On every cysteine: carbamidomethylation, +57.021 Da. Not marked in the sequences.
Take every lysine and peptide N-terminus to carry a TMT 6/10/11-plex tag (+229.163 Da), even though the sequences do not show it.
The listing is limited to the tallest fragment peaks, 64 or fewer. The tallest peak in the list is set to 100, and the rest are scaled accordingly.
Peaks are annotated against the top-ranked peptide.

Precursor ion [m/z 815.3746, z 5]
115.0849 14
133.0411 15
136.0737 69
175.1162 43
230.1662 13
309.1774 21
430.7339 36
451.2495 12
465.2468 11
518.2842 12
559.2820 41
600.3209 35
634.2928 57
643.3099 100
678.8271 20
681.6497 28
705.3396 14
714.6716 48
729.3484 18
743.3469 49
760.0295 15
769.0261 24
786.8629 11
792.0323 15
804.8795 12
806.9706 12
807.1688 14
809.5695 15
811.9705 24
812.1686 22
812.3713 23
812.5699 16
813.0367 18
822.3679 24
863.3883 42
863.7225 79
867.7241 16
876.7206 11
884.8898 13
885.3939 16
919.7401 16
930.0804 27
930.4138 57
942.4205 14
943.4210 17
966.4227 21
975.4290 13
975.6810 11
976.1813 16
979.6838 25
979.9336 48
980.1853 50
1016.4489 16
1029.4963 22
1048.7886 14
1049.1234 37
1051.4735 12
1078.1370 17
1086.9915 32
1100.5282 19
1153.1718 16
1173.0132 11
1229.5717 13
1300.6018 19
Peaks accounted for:
imm C(cam): 133.0411
imm Y: 136.0737
y1: 175.1162
intact tag: 230.1662
b4^2: 309.1774
y6^2: 430.7339
b7^2: 465.2468
y4: 518.2842
y9^2: 559.2820
b4-NH3: 600.3209
b17^3: 634.2928
b11^2: 643.3099
b12^2: 678.8271
b19^3: 681.6497
b20^3: 714.6716
b13^2: 743.3469
b21^3: 769.0261
b14^2: 786.8629
y13^2: 804.8795
p-NH3^5: 811.9705
p-NH3^5 M+1: 812.1686
p-NH3^5 M+2: 812.3713
p-NH3^5 M+3: 812.5699
b22^3: 822.3679
y22^3: 863.3883
y22^3 M+1: 863.7225
b23^3: 876.7206
y14^2: 884.8898
y14^2 M+1: 885.3939
y24^3: 930.0804
y24^3 M+1: 930.4138
b17-NH3^2: 942.4205
y15^2: 966.4227
y8-NH3: 1029.4963
y28^3: 1048.7886
y28^3 M+1: 1049.1234
y17^2: 1051.4735
y18^2: 1086.9915
y9-NH3: 1100.5282
y20^2: 1173.0132
y10-NH3: 1229.5717
y11-NH3: 1300.6018
Putative IDs:
1. SGSRPQSPSGDAESRGDAAVYCYQAEAGEWRELTR, 99%
Modifications: only the fixed ones | Chemical formula: C167[13C]4H263N52[15N]O61S | Precursor error: -13.9 ppm | Bond coverage: 18 of 34 | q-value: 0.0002 | Precursor neutral mass: 4071.837 Da

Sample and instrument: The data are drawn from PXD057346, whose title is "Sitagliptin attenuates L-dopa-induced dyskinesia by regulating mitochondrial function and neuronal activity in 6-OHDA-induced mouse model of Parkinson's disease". The sample derives from Mus musculus. Sample details: run type: fraction series; material: striatum; mixed conditions: vehicle + L-dopa and sitagliptin + L-dopa; fraction: fraction 05. Proteolytic enzyme: trypsin. MS instrument: Orbitrap Exploris 240 | fragmentation: HCD.